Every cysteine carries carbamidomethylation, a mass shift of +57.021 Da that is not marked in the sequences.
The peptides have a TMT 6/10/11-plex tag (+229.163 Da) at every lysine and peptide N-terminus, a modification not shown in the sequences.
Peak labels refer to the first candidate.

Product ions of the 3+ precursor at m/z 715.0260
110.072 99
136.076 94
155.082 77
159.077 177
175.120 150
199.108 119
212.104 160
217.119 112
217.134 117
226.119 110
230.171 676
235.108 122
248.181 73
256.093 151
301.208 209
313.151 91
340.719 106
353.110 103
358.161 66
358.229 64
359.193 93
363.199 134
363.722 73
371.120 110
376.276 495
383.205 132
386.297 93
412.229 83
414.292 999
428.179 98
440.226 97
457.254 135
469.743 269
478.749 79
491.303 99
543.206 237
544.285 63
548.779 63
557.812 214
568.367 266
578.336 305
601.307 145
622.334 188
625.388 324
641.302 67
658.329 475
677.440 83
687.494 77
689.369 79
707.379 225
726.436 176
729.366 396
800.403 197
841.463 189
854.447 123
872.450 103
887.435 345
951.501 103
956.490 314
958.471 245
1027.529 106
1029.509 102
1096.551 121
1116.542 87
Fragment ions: 155.082 = int PG, 159.077 = int GT, 175.120 = y1+, 212.104 = int PGG, 226.119 = int PQ, 230.171 = whole tag, 301.208 = b1+, 313.151 = int PGGT, 383.205 = y3-NH3+, 386.297 = a2+, 414.292 = b2+, 428.179 = int PGGTD, 440.226 = y4-NH3+, 457.254 = y4+, 543.206 = int PGGTDN(deam), 544.285 = y5+, 568.367 = b4+, 601.307 = y6+, 625.388 = b5+, 641.302 = y7-NH3+, 658.329 = y7+, 726.436 = b6+, 729.366 = y8+, 800.403 = y9+, 841.463 = b7+, 887.435 = y10+, 956.490 = b8+, 958.471 = y11+, 1027.529 = b9+, 1029.509 = y12+, 1096.551 = b10-H2O+, 1116.542 = y13+
Candidate: ALPGGTDN(deam)ASAASAAGGSGPQR
Conf.: firm, 99%
Modified residues: deamidation on N8 | Molecular formula: C84[13C]4H144N27[15N]O34 | Calculated monoisotopic mass: 2142.0504 Da | Precursor error: +2.7 ppm | Intensity explained: 63% | Taxon: Mus musculus

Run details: The origin of the sample is Mus musculus. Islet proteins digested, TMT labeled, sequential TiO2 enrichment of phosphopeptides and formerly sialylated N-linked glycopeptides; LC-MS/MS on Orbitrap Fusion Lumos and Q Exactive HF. Sample details: strain: C57BL/6J; material: pancreatic islets.